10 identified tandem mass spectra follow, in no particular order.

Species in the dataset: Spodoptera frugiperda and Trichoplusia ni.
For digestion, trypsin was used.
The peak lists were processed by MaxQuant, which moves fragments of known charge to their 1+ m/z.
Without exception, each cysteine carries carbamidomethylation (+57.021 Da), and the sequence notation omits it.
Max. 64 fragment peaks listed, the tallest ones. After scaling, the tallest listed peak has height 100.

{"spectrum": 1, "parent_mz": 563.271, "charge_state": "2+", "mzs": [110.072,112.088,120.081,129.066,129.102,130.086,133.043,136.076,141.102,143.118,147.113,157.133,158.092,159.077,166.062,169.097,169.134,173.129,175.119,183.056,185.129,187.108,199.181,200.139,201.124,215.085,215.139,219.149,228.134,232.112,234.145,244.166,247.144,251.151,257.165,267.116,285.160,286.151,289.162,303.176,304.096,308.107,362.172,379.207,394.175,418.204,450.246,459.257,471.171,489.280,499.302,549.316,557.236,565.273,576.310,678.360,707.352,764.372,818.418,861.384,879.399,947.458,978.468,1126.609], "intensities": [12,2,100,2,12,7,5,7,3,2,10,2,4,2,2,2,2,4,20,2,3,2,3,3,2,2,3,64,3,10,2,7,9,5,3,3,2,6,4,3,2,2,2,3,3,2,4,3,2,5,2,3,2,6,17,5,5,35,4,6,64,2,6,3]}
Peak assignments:
| m/z | ion |
|---|---|
| 175.119 | y1 |
| 303.176 | y2 |
| 489.280 | y4 |
| 576.310 | y5 |
| 707.352 | y6 |
| 764.372 | y7 |
| 879.399 | y8 |
| 978.468 | y9 |
| 247.144 | b2 |
| 362.172 | b3 |
| 158.092 | y1-NH3 |
| 286.151 | y2-NH3 |
| 861.384 | y8-H2O |
| 219.149 | a2 |
| 169.097 | internal-SV-H2O |
| 187.108 | internal-SV |
| 200.139 | internal-VQ-CO |
| 228.134 | internal-VQ |
| 304.096 | internal-DGM |
| 112.088 | immonium R-NH3 |
| 120.081 | immonium F |
ID: FVDGMSSVQR (prob. 99%)
Observed mass: 1124.527 Da

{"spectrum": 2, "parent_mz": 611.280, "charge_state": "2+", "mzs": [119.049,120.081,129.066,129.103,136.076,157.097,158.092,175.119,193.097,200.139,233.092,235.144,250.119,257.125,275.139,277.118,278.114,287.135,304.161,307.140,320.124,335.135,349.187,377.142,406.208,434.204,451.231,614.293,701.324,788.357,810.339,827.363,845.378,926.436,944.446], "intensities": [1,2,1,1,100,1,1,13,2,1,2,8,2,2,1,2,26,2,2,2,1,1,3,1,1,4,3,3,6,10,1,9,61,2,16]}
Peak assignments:
| m/z | ion |
|---|---|
| 175.119 | y1 |
| 304.161 | y2 |
| 451.231 | y3 |
| 614.293 | y4 |
| 701.324 | y5 |
| 788.357 | y6 |
| 845.378 | y7 |
| 944.446 | y8 |
| 278.114 | b3 |
| 434.204 | b5 |
| 158.092 | y1-NH3 |
| 287.135 | y2-NH3 |
| 827.363 | y7-H2O |
| 926.436 | y8-H2O |
| 250.119 | a3 |
| 406.208 | a5 |
| 129.103 | internal-VG-CO |
| 157.097 | internal-VG |
| 277.118 | internal-FE |
| 120.081 | immonium F |
| 136.076 | immonium Y |
ID: GGYVGSSYFER (prob. 99%)
Observed mass: 1220.545 Da

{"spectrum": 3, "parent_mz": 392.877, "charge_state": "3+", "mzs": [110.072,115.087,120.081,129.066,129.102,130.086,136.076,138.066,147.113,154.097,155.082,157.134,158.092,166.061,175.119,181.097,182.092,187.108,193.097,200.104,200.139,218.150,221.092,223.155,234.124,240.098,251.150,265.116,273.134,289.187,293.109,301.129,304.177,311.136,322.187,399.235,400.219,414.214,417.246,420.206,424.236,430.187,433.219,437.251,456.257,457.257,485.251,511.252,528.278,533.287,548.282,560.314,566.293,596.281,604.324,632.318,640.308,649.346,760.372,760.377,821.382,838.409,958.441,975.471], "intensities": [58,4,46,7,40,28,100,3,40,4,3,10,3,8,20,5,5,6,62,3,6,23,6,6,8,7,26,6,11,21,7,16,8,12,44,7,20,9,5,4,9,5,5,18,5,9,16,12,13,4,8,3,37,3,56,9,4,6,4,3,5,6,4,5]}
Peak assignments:
| m/z | ion |
|---|---|
| 147.113 | y1 |
| 218.150 | y2 |
| 289.187 | y3 |
| 417.246 | y4 |
| 322.187 | b3 |
| 485.251 | b4 |
| 632.318 | b5 |
| 760.377 | b6 |
| 129.102 | y1-H2O |
| 130.086 | y1-NH3 |
| 200.139 | y2-H2O |
| 399.235 | y4-H2O |
| 400.219 | y4-NH3 |
| 528.278 | y5-NH3 |
| 838.409 | y7-NH3 |
| 975.471 | y8-NH3 |
| 304.177 | b3-H2O |
| 234.124 | b4-H2O²⁺ |
| 157.134 | a2 |
| 457.257 | a4 |
| 604.324 | a5 |
| 200.104 | internal-QA |
| 223.155 | internal-LH-CO |
| 251.150 | internal-LH |
| 273.134 | internal-HY-CO |
| 301.129 | internal-HY |
| 414.214 | internal-LHY |
| 110.072 | immonium H |
| 120.081 | immonium F |
| 136.076 | immonium Y |
ID: ALHYFQQAAK (prob. 99%)
Observed mass: 1175.609 Da

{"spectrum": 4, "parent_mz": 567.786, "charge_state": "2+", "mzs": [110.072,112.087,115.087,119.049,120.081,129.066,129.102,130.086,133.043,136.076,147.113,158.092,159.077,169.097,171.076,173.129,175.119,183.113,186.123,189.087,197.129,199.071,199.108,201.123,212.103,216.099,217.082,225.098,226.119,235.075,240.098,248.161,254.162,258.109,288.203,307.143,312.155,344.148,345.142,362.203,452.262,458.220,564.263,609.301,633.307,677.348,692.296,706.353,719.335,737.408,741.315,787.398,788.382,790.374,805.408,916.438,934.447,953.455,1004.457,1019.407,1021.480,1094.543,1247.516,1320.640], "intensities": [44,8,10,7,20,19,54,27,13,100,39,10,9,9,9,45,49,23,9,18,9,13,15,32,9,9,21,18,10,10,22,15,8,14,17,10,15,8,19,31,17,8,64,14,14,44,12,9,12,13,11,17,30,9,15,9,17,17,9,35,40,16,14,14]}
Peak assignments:
| m/z | ion |
|---|---|
| 147.113 | y1 |
| 248.161 | y2 |
| 362.203 | y3 |
| 564.263 | y5 |
| 677.348 | y6 |
| 805.408 | y7 |
| 934.447 | y8 |
| 1021.480 | y9 |
| 201.123 | b2 |
| 458.220 | b4 |
| 129.102 | y1-H2O |
| 130.086 | y1-NH3 |
| 787.398 | y7-H2O |
| 788.382 | y7-NH3 |
| 916.438 | y8-H2O |
| 1004.457 | y9-NH3 |
| 183.113 | b2-H2O |
| 312.155 | b3-H2O |
| 173.129 | a2 |
| 345.142 | internal-SEQ |
ID: ISEQLSDNTK (prob. 99%)
Observed mass: 1133.557 Da

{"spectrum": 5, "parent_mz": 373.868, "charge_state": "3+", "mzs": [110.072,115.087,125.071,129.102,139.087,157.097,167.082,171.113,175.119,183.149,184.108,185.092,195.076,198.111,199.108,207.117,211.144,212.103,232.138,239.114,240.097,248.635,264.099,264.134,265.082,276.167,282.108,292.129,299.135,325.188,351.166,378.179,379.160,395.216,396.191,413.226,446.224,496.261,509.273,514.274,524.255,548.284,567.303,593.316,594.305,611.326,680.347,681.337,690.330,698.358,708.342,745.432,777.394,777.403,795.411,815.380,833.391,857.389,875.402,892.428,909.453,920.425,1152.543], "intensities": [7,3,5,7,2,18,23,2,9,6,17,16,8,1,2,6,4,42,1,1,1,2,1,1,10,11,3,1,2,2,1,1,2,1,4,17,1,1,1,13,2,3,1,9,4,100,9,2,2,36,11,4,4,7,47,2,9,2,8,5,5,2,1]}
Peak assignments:
| m/z | ion |
|---|---|
| 175.119 | y1 |
| 276.167 | y2 |
| 413.226 | y3 |
| 207.117 | y3²⁺ |
| 514.274 | y4 |
| 611.326 | y5 |
| 698.358 | y6 |
| 795.411 | y7 |
| 909.453 | y8 |
| 211.144 | b2 |
| 325.188 | b3 |
| 509.273 | b5 |
| 395.216 | y3-H2O |
| 198.111 | y3-H2O²⁺ |
| 496.261 | y4-H2O |
| 248.635 | y4-H2O²⁺ |
| 593.316 | y5-H2O |
| 594.305 | y5-NH3 |
| 680.347 | y6-H2O |
| 681.337 | y6-NH3 |
| 777.403 | y7-H2O |
| 892.428 | y8-NH3 |
| 446.224 | y8-H2O²⁺ |
| 183.149 | a2 |
| 157.097 | internal-PS-CO |
| 167.082 | internal-PS-H2O |
| 171.113 | internal-PT-CO |
| 184.108 | internal-PN-CO |
| 185.092 | internal-PS |
| 199.108 | internal-PT |
| 212.103 | internal-PN |
| 239.114 | internal-TH |
| 299.135 | internal-NPS |
| 110.072 | immonium H |
ID: LPNPSPTHTR (prob. 99%)
Observed mass: 1118.582 Da

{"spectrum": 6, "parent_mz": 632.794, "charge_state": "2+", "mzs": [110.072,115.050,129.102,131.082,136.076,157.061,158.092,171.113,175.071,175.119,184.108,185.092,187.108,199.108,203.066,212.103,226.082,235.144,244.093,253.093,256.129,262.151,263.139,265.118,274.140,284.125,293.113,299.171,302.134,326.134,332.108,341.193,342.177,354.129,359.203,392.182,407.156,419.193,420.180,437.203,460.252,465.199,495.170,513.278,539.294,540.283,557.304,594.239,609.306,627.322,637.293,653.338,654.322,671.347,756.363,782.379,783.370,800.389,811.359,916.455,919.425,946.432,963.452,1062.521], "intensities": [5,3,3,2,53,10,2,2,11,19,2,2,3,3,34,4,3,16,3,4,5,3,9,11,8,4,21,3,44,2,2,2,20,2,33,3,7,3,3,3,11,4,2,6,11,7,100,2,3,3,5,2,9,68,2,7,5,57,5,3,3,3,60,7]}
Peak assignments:
| m/z | ion |
|---|---|
| 175.119 | y1 |
| 262.151 | y2 |
| 359.203 | y3 |
| 460.252 | y4 |
| 557.304 | y5 |
| 671.347 | y6 |
| 800.389 | y7 |
| 963.452 | y8 |
| 1062.521 | y9 |
| 203.066 | b2 |
| 302.134 | b3 |
| 465.199 | b4 |
| 594.239 | b5 |
| 158.092 | y1-NH3 |
| 341.193 | y3-H2O |
| 342.177 | y3-NH3 |
| 539.294 | y5-H2O |
| 653.338 | y6-H2O |
| 654.322 | y6-NH3 |
| 782.379 | y7-H2O |
| 783.370 | y7-NH3 |
| 392.182 | y7-NH3²⁺ |
| 946.432 | y8-NH3 |
| 284.125 | b3-H2O |
| 175.071 | a2 |
| 274.140 | a3 |
| 437.203 | a4 |
| 171.113 | internal-PT-CO |
| 184.108 | internal-NP-CO |
| 185.092 | internal-PS |
| 199.108 | internal-PT |
| 212.103 | internal-NP |
| 226.082 | internal-EN-H2O |
| 235.144 | internal-VY-CO |
| 244.093 | internal-EN |
| 263.139 | internal-VY |
| 265.118 | internal-YE-CO |
| 293.113 | internal-YE |
| 407.156 | internal-YEN |
| 136.076 | immonium Y |
ID: SDVYENPTPSR (prob. 99%)
Observed mass: 1263.573 Da

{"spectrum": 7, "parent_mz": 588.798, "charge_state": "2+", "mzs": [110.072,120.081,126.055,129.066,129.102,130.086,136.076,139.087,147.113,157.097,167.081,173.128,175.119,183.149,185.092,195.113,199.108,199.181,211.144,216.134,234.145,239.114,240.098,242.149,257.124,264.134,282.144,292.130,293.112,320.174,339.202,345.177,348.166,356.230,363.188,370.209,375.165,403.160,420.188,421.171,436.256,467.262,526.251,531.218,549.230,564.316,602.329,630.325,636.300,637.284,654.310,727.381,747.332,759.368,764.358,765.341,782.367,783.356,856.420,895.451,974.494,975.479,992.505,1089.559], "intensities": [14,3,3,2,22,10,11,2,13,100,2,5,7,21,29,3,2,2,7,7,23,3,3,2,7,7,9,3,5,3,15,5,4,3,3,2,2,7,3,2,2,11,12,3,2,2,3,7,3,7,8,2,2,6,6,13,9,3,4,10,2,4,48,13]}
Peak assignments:
| m/z | ion |
|---|---|
| 147.113 | y1 |
| 234.145 | y2 |
| 363.188 | y3 |
| 526.251 | y4 |
| 654.310 | y5 |
| 782.367 | y6 |
| 895.451 | y7 |
| 992.505 | y8 |
| 1089.559 | y9 |
| 185.092 | b2 |
| 282.144 | b3 |
| 129.102 | y1-H2O |
| 130.086 | y1-NH3 |
| 216.134 | y2-H2O |
| 345.177 | y3-H2O |
| 636.300 | y5-H2O |
| 637.284 | y5-NH3 |
| 764.358 | y6-H2O |
| 765.341 | y6-NH3 |
| 974.494 | y8-H2O |
| 975.479 | y8-NH3 |
| 167.081 | b2-H2O |
| 264.134 | b3-H2O |
| 157.097 | a2 |
| 183.149 | internal-PI-CO |
| 195.113 | internal-PP |
| 211.144 | internal-PI |
| 242.149 | internal-IQ |
| 257.124 | internal-QQ |
| 292.130 | internal-QY |
| 293.112 | internal-YE |
| 339.202 | internal-PIQ |
| 370.209 | internal-IQQ |
| 403.160 | internal-QYE-H2O |
| 420.188 | internal-QQY |
| 421.171 | internal-QYE |
| 436.256 | internal-PPIQ |
| 467.262 | internal-PIQQ |
| 549.230 | internal-QQYE |
| 564.316 | internal-PPIQQ |
| 630.325 | internal-PIQQY |
| 727.381 | internal-PPIQQY |
| 759.368 | internal-PIQQYE |
| 136.076 | immonium Y |
ID: SPPIQQYESK (prob. 99%)
Observed mass: 1175.581 Da

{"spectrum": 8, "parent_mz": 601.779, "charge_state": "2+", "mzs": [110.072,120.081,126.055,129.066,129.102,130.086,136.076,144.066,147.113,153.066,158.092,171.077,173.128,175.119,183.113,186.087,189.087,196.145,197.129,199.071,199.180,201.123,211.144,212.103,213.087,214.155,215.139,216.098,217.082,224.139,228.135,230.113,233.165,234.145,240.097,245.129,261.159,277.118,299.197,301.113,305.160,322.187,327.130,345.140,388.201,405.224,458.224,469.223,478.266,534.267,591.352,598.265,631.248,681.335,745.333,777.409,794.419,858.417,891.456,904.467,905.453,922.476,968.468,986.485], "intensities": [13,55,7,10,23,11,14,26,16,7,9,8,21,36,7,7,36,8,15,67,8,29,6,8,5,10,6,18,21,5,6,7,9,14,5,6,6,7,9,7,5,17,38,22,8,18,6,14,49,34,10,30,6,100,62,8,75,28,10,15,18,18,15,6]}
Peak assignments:
| m/z | ion |
|---|---|
| 175.119 | y1 |
| 322.187 | y2 |
| 469.223 | y3 |
| 598.265 | y4 |
| 745.333 | y5 |
| 858.417 | y6 |
| 986.485 | y7 |
| 217.082 | b2 |
| 345.140 | b3 |
| 458.224 | b4 |
| 158.092 | y1-NH3 |
| 305.160 | y2-NH3 |
| 405.224 | y3-CH4SO |
| 534.267 | y4-CH4SO |
| 681.335 | y5-CH4SO |
| 794.419 | y6-CH4SO |
| 922.476 | y7-CH4SO |
| 968.468 | y7-H2O |
| 199.071 | b2-H2O |
| 327.130 | b3-H2O |
| 189.087 | a2 |
| 120.081 | immonium F |
ID: DTQLFEM(+15.99)FR (prob. 99%)
Observed mass: 1201.543 Da

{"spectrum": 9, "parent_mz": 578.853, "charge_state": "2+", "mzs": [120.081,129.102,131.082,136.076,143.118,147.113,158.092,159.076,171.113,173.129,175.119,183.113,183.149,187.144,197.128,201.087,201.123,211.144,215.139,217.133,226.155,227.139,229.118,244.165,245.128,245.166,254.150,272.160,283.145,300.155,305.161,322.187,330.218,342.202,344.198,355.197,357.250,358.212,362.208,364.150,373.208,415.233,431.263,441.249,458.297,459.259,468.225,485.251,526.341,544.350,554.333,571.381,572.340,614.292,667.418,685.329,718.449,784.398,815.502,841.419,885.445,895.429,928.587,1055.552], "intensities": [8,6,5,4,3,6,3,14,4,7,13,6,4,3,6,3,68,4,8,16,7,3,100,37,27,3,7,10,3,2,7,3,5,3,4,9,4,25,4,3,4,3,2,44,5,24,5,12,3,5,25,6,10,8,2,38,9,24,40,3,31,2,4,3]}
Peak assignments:
| m/z | ion |
|---|---|
| 147.113 | y1 |
| 244.165 | y2 |
| 357.250 | y3 |
| 458.297 | y4 |
| 571.381 | y5 |
| 718.449 | y6 |
| 815.502 | y7 |
| 928.587 | y8 |
| 229.118 | b2 |
| 342.202 | b3 |
| 129.102 | y1-H2O |
| 226.155 | y2-H2O |
| 227.139 | y2-NH3 |
| 201.123 | a2 |
| 344.198 | internal-FIT-H2O |
| 358.212 | internal-LPF |
| 362.208 | internal-FIT |
| 459.259 | internal-PFIT |
| 572.340 | internal-PFITI |
| 120.081 | immonium F |
ID: VELPFITIPK (prob. 99%)
Observed mass: 1155.691 Da

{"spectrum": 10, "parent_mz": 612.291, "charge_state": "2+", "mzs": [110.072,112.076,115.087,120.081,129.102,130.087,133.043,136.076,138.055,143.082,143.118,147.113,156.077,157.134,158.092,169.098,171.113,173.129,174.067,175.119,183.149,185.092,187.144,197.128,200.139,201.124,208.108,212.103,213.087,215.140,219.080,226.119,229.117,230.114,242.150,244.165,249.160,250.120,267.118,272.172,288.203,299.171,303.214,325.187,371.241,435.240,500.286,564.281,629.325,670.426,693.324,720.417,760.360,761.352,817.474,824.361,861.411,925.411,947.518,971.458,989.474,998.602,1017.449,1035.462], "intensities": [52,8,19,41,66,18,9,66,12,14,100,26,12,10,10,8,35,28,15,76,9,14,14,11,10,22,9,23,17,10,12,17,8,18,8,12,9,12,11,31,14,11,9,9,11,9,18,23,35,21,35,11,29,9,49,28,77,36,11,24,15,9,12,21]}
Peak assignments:
| m/z | ion |
|---|---|
| 175.119 | y1 |
| 288.203 | y2 |
| 435.240 | y3 |
| 564.281 | y4 |
| 693.324 | y5 |
| 824.361 | y6 |
| 925.411 | y7 |
| 171.113 | b2 |
| 299.171 | b3 |
| 158.092 | y1-NH3 |
| 371.241 | y3-CH4SO |
| 500.286 | y4-CH4SO |
| 629.325 | y5-CH4SO |
| 861.411 | y7-CH4SO |
| 989.474 | y8-CH4SO |
| 1035.462 | y8-H2O |
| 143.118 | a2 |
ID: GLQTMEEM(+15.99)LR (prob. 99%)
Observed mass: 1222.567 Da